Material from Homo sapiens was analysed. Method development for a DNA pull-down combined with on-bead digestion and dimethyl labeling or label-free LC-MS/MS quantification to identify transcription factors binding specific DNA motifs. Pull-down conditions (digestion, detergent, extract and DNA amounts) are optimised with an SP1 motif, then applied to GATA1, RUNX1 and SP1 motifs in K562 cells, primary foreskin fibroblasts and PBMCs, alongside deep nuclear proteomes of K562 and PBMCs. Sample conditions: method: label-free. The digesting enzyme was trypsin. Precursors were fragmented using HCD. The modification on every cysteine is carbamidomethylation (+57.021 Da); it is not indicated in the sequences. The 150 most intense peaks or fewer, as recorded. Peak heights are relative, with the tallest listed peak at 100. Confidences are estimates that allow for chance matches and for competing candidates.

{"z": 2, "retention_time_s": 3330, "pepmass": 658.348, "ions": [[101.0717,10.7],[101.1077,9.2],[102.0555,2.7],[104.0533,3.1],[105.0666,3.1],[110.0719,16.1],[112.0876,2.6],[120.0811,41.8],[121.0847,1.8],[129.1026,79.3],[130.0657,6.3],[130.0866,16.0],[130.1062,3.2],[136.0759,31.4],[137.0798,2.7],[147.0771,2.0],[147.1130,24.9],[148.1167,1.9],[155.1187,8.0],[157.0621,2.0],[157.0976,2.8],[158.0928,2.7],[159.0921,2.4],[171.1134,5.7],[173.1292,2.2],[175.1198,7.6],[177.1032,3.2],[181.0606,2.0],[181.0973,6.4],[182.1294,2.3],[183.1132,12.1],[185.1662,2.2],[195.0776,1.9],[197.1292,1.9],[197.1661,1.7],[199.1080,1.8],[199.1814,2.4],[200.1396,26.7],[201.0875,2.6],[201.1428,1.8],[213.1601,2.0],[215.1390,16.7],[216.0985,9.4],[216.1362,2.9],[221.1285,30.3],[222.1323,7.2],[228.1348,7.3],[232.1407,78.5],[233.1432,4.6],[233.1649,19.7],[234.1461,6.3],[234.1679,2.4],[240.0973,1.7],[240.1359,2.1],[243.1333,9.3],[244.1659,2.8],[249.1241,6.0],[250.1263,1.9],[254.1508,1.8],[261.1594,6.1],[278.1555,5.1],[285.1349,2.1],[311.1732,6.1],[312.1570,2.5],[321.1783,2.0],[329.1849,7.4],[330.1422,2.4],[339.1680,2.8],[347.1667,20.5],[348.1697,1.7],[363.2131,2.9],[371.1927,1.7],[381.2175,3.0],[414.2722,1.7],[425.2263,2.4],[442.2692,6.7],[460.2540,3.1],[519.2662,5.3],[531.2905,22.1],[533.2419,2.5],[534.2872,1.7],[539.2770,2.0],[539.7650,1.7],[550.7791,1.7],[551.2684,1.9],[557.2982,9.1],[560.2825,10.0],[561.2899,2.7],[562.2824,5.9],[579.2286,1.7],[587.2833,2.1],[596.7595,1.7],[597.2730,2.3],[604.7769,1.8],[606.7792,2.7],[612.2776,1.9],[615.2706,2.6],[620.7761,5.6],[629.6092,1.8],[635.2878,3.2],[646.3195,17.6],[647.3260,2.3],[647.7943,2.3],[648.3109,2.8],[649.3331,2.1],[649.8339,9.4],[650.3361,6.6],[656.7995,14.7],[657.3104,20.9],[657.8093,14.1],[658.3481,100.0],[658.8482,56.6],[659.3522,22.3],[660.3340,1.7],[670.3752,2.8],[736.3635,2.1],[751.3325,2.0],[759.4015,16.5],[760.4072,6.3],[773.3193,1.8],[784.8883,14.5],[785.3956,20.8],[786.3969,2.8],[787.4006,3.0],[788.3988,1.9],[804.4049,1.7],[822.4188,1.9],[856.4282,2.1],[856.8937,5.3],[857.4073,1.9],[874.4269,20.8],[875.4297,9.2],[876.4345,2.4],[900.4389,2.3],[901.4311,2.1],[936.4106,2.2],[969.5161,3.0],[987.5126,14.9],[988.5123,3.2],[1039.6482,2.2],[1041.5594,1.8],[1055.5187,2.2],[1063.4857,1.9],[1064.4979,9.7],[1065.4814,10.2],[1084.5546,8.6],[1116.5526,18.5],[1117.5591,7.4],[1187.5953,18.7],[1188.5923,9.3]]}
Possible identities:
- KAELDIDALN(+0.98)GR 99%
Mods: deamidation on N10 | Formula: C55H94N16O21 | Calculated mass: 1314.6779 Da | Share of listed intensity explained: 52% | Protein match: Chromodomain-helicase-DNA-binding protein 7 (CHD7, Q9P2D1) | Location: 1537-1548 | Protein's organism: Homo sapiens | Precursor neutral mass: 1314.681 Da
Peak assignments:
101.1077: a1
102.0555: imm(E)
112.0876: imm(R-17)
158.0928: y1-17
175.1198: y1
182.1294: b2-18
183.1132: b2-17
200.1396: b2
201.0875: AE internal
201.1428: b2 iso1
215.1390: EL-28 internal
232.1407: y2
233.1432: y2 iso1
243.1333: EL internal
311.1732: b3-18
312.1570: b3-17
329.1849: b3
330.1422: y3-17
347.1667: y3
348.1697: y3 iso1
371.1927: y7-18(2+)
414.2722: a4
442.2692: b4
460.2540: y4
531.2905: y5
539.2770: b5-18
557.2982: b5
562.2824: b11-18(2+)
646.3195: y6
647.3260: y6 iso1
649.3331: prec-18(2+)
649.8339: prec-17(2+)
650.3361: prec-17(2+) iso1
658.3481: prec(2+)
658.8482: prec(2+) iso1
659.3522: prec(2+) iso2
670.3752: b6
759.4015: y7
760.4072: y7 iso1
785.3956: b7
786.3969: b7 iso1
856.4282: b8
857.4073: y8-17
874.4269: y8
875.4297: y8 iso1
876.4345: y8 iso2
969.5161: b9
987.5126: y9
988.5123: y9 iso1
1084.5546: b10
1116.5526: y10
1117.5591: y10 iso1
1187.5953: y11
1188.5923: y11 iso1